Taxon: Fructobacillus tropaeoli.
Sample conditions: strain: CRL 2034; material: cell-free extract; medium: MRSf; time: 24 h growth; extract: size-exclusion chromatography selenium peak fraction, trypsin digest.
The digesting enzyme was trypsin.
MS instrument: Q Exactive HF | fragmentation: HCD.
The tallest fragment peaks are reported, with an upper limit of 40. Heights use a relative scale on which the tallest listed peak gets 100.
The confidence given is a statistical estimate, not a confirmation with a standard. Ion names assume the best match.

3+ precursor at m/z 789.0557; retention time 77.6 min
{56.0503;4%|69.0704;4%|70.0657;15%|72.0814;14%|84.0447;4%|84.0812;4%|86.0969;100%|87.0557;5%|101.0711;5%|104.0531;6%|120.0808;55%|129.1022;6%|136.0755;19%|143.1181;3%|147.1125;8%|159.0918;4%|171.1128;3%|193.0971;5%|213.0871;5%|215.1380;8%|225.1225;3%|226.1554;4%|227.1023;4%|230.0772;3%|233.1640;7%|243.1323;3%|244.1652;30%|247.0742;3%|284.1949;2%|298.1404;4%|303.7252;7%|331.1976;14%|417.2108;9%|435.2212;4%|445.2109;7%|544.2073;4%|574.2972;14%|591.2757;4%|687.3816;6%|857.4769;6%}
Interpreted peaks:
70.0657  imm(P)
84.0447  imm(E-H2O)
84.0812  imm(K-NH3)
86.0969  imm(L/I)
87.0557  imm(N)
101.0711  imm(Q)
104.0531  imm(M)
120.0808  imm(F)
129.1022  y1-H2O
136.0755  imm(Y)
143.1181  internal LG-CO
147.1125  y1
159.0918  imm(W)
171.1128  internal LG
215.1380  a2
225.1225  b2-H2O
226.1554  y2-H2O
227.1023  internal PE
230.0772  internal DN
243.1323  b2
244.1652  y2
247.0742  internal MD
284.1949  internal IGL
298.1404  internal PEA
331.1976  y3
445.2109  b4-H2O
544.2073  internal PEAMD
574.2972  y5
591.2757  b5
687.3816  y6
Proposed peptides:
1. ELGYQPEAMDNFIGLLGWSPK	90%
Modified residues: none
Monoisotopic mass: 2364.1460 Da
From protein: Glutamate--tRNA ligase (gltX, A0ABM9N0E0)
Location: 277-297
Taxon: Fructobacillus tropaeoli
Measured neutral mass: 2364.145 Da